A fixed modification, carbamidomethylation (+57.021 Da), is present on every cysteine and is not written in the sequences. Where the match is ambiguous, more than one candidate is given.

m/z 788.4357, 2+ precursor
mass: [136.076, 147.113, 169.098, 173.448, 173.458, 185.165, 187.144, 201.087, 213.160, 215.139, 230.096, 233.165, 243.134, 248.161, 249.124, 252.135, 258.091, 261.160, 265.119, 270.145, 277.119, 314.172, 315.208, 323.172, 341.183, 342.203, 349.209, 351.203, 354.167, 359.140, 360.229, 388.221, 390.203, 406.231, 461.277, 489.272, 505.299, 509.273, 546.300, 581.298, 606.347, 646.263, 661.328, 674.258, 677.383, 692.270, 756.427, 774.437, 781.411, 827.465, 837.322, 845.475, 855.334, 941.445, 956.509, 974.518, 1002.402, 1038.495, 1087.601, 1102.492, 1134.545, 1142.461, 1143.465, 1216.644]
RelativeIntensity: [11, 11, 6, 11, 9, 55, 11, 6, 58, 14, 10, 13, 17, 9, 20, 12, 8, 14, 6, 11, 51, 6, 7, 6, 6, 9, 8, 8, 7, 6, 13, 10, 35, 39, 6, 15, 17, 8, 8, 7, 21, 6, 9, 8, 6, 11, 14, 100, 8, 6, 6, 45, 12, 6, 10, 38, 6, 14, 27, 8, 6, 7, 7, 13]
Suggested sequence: VLFELEAPATVGTTK
Est. probability: 99%
Modified residues: none | Elemental formula: C72H118N16O23 | Theoretical neutral mass: 1574.8556 Da | Mass error: +0.8 ppm | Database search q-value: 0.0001 | Source protein: Alpha-2-macroglobulin family protein (HMPREF0397_0223, D5RAI8) | Residues: 1067-1081 | Measured neutral mass: 1574.857 Da
Peak labels:
147.113,y1
169.098,int(AP)
185.165,a2
201.087,int(EA)
213.160,b2
215.139,int(EL-CO)
233.165,int(LF-CO)
243.134,int(EL)
248.161,y2
249.124,int(FE-CO)
252.135,int(PAT-H2O)
261.160,int(LF)
270.145,int(PAT)
277.119,int(FE)
314.172,int(LEA)
341.183,int(APAT)
349.209,y3
360.229,b3
388.221,y4-H2O
390.203,int(LFE)
406.231,y4
461.277,a4
489.272,b4
505.299,y5
606.347,y6
677.383,y7
756.427,y8-H2O
774.437,y8
827.465,y9-H2O
845.475,y9
956.509,y10-H2O
974.518,y10
1087.601,y11
1216.644,y12

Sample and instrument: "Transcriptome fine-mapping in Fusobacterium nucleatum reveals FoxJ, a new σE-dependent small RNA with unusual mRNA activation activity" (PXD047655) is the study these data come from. The material is from Fusobacterium nucleatum subsp. nucleatum ATCC 23726. Sample conditions: strain: ATCC 23726; material: cells; genome: NZ_CP028109.1. For digestion, trypsin was used. Fragmentation by HCD; spectra measured on Orbitrap Fusion.